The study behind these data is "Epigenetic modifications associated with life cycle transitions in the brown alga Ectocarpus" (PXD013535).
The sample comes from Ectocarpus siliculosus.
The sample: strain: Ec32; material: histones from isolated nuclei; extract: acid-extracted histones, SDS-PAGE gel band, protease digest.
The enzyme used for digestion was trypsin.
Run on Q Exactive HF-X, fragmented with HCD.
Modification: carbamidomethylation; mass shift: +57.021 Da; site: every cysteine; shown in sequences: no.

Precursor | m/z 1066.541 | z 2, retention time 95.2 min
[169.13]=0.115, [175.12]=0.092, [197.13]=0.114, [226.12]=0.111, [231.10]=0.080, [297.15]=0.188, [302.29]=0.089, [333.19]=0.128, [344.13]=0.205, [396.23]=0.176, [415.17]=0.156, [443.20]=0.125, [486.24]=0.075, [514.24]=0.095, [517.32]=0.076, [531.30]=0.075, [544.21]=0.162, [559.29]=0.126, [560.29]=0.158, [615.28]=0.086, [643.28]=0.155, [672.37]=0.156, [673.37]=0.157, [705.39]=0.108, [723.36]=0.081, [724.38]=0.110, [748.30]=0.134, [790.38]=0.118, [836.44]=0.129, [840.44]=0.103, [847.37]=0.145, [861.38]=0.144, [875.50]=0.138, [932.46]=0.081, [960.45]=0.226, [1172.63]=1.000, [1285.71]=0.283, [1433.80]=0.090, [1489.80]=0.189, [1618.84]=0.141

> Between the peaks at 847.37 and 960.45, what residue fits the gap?
A difference of 113.08 is observed; it matches leucine or isoleucine (L/I), residue mass 113.08.

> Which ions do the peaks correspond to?
333.19 → y2
517.32 → y4
705.39 → y6
875.50 → y8
1172.63 → y11
1285.71 → y12
1489.80 → y14
1618.84 → y15
197.13 → b2
443.20 → b4
514.24 → b5
643.28 → b6
847.37 → b8
960.45 → b9
836.44 → y16-H2O^2
169.13 → a2
486.24 → a5
615.28 → a6
932.46 → a9
344.13 → int. PMD
415.17 → int. PMDA
544.21 → int. PMDAE

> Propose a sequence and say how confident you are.
VPMDAEGFLPAEGITSLAWK
Estimated confidence: 0.99

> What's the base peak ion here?
That's y11 at m/z 1172.63, in other words the last 11 residues (PAEGITSLAWK), charge 1+.